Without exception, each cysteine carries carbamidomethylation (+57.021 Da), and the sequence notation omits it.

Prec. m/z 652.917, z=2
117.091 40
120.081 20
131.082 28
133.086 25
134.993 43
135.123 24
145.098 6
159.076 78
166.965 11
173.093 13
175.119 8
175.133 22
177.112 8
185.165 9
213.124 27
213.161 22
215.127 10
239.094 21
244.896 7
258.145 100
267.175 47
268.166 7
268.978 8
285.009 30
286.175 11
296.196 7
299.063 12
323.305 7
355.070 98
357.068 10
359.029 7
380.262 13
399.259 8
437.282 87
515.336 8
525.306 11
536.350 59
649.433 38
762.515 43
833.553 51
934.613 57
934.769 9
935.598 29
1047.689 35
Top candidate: SAVLTALIVGLGGK[+6.0201] (confidence 0.99)
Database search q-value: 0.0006
Taxon: Mus musculus
Measured neutral mass: 1303.819 Da
Order not fixed by the main ion series: S1-A2, L4-T5, G12-K14
Assigned peaks:
y3: 267.175
y4: 380.262
y5: 437.282
y6: 536.350
y7: 649.433
y8: 762.515
y9: 833.553
y11: 1047.689
b2: 159.076
b3: 258.145
y1-H2O: 135.123
y11-H2O++: 515.336
b6-H2O: 525.306
a2: 131.082
internal TA-CO: 145.098
internal TA: 173.093
internal VL-CO: 185.165
internal VL: 213.161
internal LTA-H2O: 268.166
internal LTA: 286.175
internal LTAL: 399.259

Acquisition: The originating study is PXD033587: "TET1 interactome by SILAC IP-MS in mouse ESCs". The sample originates from Mus musculus. Conditions of this sample: material: embryonic stem cells; silac mix: Tet1 FLAG IP (light) vs empty vector IP (heavy). Protease for the digest: trypsin. The measurements used LTQ Orbitrap Velos as the mass spectrometer and HCD for fragmentation.